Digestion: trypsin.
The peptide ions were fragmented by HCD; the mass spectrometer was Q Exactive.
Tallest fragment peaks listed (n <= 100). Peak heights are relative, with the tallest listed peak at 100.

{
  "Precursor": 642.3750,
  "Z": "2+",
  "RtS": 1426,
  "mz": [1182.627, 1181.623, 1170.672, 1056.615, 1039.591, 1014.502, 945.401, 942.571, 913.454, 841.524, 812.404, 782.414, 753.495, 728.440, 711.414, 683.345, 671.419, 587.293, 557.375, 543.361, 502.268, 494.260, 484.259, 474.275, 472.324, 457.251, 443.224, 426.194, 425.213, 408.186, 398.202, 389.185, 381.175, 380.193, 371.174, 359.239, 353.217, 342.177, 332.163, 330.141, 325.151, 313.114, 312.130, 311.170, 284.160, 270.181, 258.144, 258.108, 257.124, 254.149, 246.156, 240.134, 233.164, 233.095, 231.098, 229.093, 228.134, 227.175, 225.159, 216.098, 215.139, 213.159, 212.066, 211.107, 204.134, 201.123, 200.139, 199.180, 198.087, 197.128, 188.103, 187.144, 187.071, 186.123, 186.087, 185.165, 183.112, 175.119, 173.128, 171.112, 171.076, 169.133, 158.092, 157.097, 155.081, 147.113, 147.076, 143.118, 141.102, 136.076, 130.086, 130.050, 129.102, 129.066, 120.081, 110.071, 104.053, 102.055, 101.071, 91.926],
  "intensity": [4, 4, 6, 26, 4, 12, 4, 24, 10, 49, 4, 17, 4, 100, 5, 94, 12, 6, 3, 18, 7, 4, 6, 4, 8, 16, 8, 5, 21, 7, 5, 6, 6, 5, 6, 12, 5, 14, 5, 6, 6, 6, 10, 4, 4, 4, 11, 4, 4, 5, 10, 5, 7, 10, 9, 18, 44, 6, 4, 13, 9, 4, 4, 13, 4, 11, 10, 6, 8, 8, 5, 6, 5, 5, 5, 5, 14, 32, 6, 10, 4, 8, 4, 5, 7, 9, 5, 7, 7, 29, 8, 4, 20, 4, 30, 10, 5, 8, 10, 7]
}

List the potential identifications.
INNTIGQALLAR - confident, 99%

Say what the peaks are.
{"imm(Q)": 101.071, "y1-NH3+": 158.092, "y1+": 175.119, "a2+": 200.139, "b2-NH3+": 211.107, "b2+": 228.134, "y2+": 246.156, "GQA internal": 257.124, "NNT-H2O internal": 312.130, "b3-NH3+": 325.151, "NNT internal": 330.141, "b3+": 342.177, "y3+": 359.239, "b4-H2O+": 425.213, "b4-NH3+": 426.194, "b4+": 443.224, "y4+": 472.324, "y5+": 543.361, "y6+": 671.419, "y7-NH3+": 711.414, "y7+": 728.440, "y8+": 841.524, "y9+": 942.571, "y10-NH3+": 1039.591, "y10+": 1056.615}
Apparently also in the isolation window: IGVTMVPEGPAGR (2+), giving b2+ 171.112, b3+ 270.181, y5+ 457.251, b5+ 502.268, y7+ 683.345, y8+ 782.414, y9+ 913.454, y10+ 1014.502